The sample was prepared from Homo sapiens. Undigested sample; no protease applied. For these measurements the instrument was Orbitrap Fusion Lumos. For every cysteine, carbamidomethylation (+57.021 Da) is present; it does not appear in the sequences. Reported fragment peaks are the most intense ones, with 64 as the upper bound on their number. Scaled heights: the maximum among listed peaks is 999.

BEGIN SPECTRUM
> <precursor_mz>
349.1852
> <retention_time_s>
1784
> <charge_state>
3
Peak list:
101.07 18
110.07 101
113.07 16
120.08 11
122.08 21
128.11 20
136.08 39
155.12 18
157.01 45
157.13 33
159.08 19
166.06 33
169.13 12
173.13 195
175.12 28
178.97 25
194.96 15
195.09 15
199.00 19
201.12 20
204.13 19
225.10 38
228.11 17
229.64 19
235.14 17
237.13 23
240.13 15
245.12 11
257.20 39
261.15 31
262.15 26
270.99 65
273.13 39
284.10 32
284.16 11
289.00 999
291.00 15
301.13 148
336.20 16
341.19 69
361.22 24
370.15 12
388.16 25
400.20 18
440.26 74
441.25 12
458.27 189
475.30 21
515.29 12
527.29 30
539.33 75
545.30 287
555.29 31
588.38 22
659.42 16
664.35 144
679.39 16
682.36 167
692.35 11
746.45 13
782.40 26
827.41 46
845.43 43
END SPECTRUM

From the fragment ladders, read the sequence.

The precursor's neutral mass is 1044.534 Da, given m/z 349.1852 and charge 3+.

y ions: C-terminus first, starting mass water plus a proton (19.018):
y1 175.12: +156.10 = R
y2 262.15: +87.03 = S
y3 361.22: +99.07 = V
y4 458.27: +97.05 = P
y5 545.30: +87.03 = S
y6 682.36: +137.06 = H
y7 845.43: +163.07 = Y
The last y ion falls 200.11 short of MH+, which corresponds to possibly L/I + S, or T + V

So far the sequence reads [200.11]YHSPVSR, with masses in place of the unread parts.

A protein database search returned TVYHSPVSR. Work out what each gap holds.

TV weighs 200.116, for the gap of 200.11.
Peptide mass: 1044.535 Da (calculated).

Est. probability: 0.99
Fragment assignments:
175.12	y1 +R
262.15	y2 +S
361.22	y3 +V
458.27	y4 +P
229.64	y4^2
545.30	y5 +S
682.36	y6 +H
845.43	y7 +Y
201.12	b2 +TV
245.12	y2-17
440.26	y4-18
441.25	y4-17
527.29	y5-18
664.35	y6-18
827.41	y7-18
173.13	a2
284.16	int SPV
370.15	int YHS-18
388.16	int YHS
400.20	int VYH
110.07	H immonium
136.08	Y immonium